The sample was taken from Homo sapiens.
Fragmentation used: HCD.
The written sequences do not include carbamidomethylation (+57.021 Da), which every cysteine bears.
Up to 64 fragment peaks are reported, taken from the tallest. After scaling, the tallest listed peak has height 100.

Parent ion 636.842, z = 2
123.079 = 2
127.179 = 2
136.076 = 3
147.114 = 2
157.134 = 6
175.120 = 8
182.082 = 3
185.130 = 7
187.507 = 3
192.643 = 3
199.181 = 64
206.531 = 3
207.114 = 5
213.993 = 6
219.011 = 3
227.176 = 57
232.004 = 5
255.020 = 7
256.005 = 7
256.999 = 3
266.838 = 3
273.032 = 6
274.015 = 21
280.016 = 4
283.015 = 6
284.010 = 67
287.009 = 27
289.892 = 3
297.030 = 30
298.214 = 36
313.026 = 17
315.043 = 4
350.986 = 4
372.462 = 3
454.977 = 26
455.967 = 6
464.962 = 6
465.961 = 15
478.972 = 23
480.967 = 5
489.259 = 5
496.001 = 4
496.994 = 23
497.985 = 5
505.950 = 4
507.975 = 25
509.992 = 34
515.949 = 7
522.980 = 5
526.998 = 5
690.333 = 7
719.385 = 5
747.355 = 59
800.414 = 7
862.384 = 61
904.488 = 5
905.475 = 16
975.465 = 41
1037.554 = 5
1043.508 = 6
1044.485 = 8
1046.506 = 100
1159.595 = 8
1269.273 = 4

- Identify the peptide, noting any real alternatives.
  {"ILALDGSNWQR": "99%"}

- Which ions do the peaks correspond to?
  m/z 157.134: int(LA-CO)
m/z 175.120: y1
m/z 185.130: int(LA)
m/z 199.181: a2
m/z 227.176: b2
m/z 298.214: b3
m/z 489.259: y3
m/z 690.333: y5
m/z 747.355: y6
m/z 862.384: y7
m/z 975.465: y8
m/z 1046.506: y9
m/z 1159.595: y10